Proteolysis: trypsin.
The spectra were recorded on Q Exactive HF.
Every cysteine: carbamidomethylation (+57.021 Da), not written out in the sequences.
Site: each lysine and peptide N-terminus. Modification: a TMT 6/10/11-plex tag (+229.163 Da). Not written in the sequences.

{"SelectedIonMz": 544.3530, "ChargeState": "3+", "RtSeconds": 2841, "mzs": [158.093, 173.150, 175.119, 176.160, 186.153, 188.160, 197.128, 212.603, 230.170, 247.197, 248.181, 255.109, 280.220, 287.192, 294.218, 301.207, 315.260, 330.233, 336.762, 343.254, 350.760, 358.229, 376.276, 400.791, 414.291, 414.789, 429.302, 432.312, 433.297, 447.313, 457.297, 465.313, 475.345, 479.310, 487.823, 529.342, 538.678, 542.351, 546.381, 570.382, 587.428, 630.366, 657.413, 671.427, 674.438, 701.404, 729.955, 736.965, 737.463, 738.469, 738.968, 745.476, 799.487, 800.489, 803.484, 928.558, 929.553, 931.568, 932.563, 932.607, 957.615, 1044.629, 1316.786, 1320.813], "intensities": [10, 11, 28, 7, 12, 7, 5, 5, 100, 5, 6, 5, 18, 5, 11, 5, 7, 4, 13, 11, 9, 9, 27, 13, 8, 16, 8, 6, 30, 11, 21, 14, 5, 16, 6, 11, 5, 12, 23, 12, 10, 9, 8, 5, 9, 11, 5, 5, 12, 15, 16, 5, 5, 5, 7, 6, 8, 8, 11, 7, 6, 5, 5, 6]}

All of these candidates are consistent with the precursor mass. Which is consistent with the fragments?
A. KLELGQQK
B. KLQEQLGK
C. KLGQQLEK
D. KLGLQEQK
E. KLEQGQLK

Choice B (KLQEQLGK). Matched b and y fragment ions: 5 for A, 12 for B, 5 for C, 5 for D and 8 for E.

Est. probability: 0.99
Marked peaks: 230.17 tag ion, 294.22 b1++, 350.76 b2++, 376.28 y1, 414.79 b3++, 433.30 y2, 479.31 b4++, 538.68 precursor-NH3+++, 546.38 y3, 587.43 b1, 657.41 y4-NH3, 674.44 y4, 803.48 y5, 957.62 b4, 1044.63 y7